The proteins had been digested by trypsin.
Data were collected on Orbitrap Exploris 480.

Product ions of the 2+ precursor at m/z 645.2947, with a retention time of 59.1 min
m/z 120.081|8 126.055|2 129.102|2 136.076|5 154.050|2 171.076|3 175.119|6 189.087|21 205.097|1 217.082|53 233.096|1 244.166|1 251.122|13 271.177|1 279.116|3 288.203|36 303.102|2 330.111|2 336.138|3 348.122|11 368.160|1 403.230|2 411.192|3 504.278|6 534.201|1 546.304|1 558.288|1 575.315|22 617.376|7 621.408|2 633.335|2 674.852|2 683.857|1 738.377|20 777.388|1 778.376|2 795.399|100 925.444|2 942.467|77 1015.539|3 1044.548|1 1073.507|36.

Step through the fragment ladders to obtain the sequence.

Taking the precursor at m/z 645.2947 with its charge of 2+, we get a neutral mass of 1288.575 Da.

The y series goes from the C-terminus, and its starting value is water plus a proton (19.018):
y1 175.119: +156.101 = R
y2 288.203: +113.084 = L/I
y3 403.230: +115.027 = D
y4 504.278: +101.048 = T
y5 575.315: +71.037 = A
y6 738.377: +163.062 = Y
y7 795.399: +57.022 = G
y8 942.467: +147.068 = F
y9 1073.507: +131.040 = M
Intact peptide (MH+) less the final y ion: 216.08 = a gap that could be D + T, or E + S

b series, reading in from the N-terminus, initial value a proton (1.007):
b2 217.082: +216.075 = a gap that could be D + T, or E + S
b3 348.122: +131.040 = M

So far the sequence reads [216.075 Da]MFGYATDLR, with masses in place of the unread parts. I and L are not distinguished.

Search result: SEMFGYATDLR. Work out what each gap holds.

- SE: calculated 216.075, observed 216.075
Total: 1288.576 Da calculated, 1288.575 Da from the precursor.

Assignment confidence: 0.99
Fragment assignments: {"795.399": "y7", "942.467": "y8", "217.082": "b2", "1073.507": "y9", "288.203": "y2", "575.315": "y5", "189.087": "a2", "738.377": "y6", "251.122": "internal-MF-CO", "348.122": "b3", "120.081": "imm F", "504.278": "y4", "175.119": "y1", "136.076": "imm Y", "336.138": "internal-MFG", "279.116": "internal-MF", "403.230": "y3", "330.111": "b3-H2O", "778.376": "y7-NH3", "925.444": "y8-NH3", "558.288": "y5-NH3", "777.388": "y7-H2O", "368.160": "internal-FGY", "205.097": "internal-FG", "534.201": "b5-H2O", "271.177": "y2-NH3"}